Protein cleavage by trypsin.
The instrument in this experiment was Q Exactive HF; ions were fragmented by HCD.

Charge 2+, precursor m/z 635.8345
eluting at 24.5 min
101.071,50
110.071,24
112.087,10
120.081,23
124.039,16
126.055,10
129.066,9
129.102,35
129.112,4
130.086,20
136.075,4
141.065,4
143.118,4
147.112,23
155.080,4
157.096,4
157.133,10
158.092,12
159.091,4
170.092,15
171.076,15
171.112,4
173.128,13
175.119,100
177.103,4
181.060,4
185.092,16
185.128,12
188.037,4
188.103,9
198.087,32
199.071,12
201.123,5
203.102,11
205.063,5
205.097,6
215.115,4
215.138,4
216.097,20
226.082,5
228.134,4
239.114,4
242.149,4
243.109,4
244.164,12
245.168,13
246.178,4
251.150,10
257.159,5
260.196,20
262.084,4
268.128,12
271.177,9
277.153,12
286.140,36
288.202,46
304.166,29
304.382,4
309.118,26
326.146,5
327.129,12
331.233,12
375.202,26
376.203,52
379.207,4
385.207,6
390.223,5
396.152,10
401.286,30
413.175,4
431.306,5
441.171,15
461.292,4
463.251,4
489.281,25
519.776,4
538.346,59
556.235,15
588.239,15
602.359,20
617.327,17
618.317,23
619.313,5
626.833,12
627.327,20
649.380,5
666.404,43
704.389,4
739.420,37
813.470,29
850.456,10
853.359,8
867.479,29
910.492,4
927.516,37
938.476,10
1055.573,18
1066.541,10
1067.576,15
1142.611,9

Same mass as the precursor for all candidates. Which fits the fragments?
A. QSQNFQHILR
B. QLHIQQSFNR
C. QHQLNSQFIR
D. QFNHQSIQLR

Candidate A.

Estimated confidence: confident, 99%
Explained peaks: y1 (175.12), y2 (288.20), y3 (401.29), y4 (538.35), y5 (666.40), y6 (813.47), y7 (927.52), y8 (1055.57), y9 (1142.61), b2 (216.10), y1-NH3 (158.09), y2-NH3 (271.18), y5-NH3 (649.38), y7-NH3 (910.49), y8-NH3++ (519.78), b2-H2O (198.09), b2-NH3 (199.07), b3-H2O (326.15), b3-NH3 (327.13), b4-NH3 (441.17), b5-NH3 (588.24), b7-NH3 (853.36), a1 (101.07), a2 (188.10), precursor-H2O++ (626.83), precursor-NH3++ (627.33), QN-CO internal (215.12), QN internal (243.11), HI internal (251.15), QHI internal (379.21), imm. H (110.07), imm. R-NH3 (112.09), imm. F (120.08), imm. R (129.11)